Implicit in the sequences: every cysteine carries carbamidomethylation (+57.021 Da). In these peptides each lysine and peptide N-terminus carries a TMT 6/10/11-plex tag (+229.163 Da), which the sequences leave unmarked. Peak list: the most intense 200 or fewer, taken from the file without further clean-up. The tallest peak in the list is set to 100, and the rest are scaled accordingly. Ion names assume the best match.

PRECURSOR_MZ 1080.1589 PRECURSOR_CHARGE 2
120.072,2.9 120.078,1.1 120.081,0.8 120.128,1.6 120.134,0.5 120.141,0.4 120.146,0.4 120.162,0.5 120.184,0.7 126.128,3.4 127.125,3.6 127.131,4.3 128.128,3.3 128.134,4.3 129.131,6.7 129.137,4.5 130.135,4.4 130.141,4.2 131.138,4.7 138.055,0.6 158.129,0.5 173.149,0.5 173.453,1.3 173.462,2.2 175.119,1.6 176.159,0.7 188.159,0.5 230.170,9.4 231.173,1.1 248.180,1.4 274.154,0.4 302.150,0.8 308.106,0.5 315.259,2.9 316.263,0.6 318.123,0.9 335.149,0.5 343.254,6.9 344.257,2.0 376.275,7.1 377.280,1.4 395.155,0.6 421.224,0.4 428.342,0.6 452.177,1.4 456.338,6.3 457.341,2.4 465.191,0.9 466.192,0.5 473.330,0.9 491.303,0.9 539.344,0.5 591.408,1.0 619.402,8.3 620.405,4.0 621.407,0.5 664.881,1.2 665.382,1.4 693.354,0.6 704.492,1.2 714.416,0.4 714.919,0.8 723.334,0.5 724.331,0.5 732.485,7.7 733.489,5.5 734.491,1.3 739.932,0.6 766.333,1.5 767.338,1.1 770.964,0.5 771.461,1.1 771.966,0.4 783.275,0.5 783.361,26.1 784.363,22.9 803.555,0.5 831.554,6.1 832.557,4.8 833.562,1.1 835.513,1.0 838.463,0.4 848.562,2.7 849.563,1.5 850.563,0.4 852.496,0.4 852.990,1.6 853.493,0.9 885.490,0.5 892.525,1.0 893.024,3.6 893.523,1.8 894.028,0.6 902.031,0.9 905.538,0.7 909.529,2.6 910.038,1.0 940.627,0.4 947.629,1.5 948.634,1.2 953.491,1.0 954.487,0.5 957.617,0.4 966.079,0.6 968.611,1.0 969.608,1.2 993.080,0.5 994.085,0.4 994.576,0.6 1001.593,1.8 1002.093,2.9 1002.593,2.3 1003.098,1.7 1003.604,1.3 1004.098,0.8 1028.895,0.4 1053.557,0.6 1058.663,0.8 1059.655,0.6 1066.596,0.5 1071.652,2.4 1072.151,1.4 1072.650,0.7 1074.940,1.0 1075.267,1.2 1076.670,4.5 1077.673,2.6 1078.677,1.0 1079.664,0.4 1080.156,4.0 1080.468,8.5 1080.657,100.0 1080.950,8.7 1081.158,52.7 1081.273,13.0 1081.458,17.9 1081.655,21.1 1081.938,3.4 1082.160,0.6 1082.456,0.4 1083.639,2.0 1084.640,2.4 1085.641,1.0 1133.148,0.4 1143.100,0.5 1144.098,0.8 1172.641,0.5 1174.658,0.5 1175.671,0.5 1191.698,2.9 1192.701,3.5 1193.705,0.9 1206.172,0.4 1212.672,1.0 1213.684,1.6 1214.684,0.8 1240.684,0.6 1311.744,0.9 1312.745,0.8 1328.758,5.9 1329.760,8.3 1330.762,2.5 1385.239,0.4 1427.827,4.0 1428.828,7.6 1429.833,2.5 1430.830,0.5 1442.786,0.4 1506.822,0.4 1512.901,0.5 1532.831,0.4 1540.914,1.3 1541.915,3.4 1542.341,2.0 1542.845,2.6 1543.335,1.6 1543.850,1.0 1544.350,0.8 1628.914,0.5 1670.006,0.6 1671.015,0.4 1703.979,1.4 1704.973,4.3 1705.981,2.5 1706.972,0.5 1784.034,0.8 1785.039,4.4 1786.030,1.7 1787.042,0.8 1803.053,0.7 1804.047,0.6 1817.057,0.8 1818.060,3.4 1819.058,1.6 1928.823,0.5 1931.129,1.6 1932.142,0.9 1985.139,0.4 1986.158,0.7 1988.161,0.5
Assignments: 126.13: reporter, 127.13: reporter, 127.13: reporter, 128.13: reporter, 128.13: reporter, 129.13: reporter, 129.14: reporter, 130.14: reporter, 130.14: reporter, 131.14: reporter, 230.17: cleaved tag, 231.17: cleaved tag isotope, 315.26: a1, 316.26: a1 isotope, 343.25: b1, 344.26: b1 isotope, 376.28: y1, 377.28: y1 isotope, 428.34: a2, 456.34: b2, 457.34: b2 isotope, 491.30: y2, 591.41: a3, 619.40: b3, 620.41: b3 isotope, 621.41: b3 2nd isotope, 664.88: y7++, 665.38: y7++ isotope, 704.49: a4, 714.42: y8++, 732.49: b4, 733.49: b4 isotope, 734.49: b4 2nd isotope, 770.96: y9++, 803.56: a5, 831.55: b5, 832.56: b5 isotope, 833.56: b5 2nd isotope, 848.56: y3, 849.56: y3 isotope, 850.56: y3 2nd isotope, 852.50: y10++, 892.53: b11++, 947.63: y4, 948.63: y4 isotope, 968.61: b6, 969.61: b6 isotope, 1058.66: y5-H2O, 1071.65: precursor-NH3++, 1072.15: precursor-NH3++ isotope, 1072.65: precursor-NH3++ 2nd isotope, 1076.67: y5, 1077.67: y5 isotope, 1078.68: y5 2nd isotope, 1080.16: precursor++, 1083.64: b7, 1084.64: b7 isotope, 1085.64: b7 2nd isotope, 1191.70: y6, 1192.70: y6 isotope, 1193.71: y6 2nd isotope, 1212.67: b8, 1311.74: b9, 1312.75: b9 isotope, 1328.76: y7, 1329.76: y7 isotope, 1330.76: y7 2nd isotope, 1427.83: y8, 1540.91: y9, 1703.98: y10, 1784.03: b11, 1817.06: y11
Leading candidate: IIYIVHDEVKDK (confidence 0.99)
Modified residues: only the fixed ones
Theoretical neutral mass: 2158.2970 Da
Error: +2.9 ppm
Cleavages seen: 11 of 11
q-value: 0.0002
Protein match: Proteasome subunit alpha type-3 (PSMA3, P25788)
Residues: 197-208
Taxon: Homo sapiens
Neutral mass: 2158.303 Da
Order taken from the database: none

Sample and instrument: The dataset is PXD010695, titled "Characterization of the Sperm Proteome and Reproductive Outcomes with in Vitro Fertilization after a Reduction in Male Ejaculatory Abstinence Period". Origin (species): Homo sapiens. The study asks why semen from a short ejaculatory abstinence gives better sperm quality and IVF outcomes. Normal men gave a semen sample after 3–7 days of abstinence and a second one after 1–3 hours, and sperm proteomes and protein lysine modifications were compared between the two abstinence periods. Experimental condition: material: sperm from semen; clinical group: normal. Digest: trypsin. Instrument used: Orbitrap Fusion. Fragmentation used: HCD.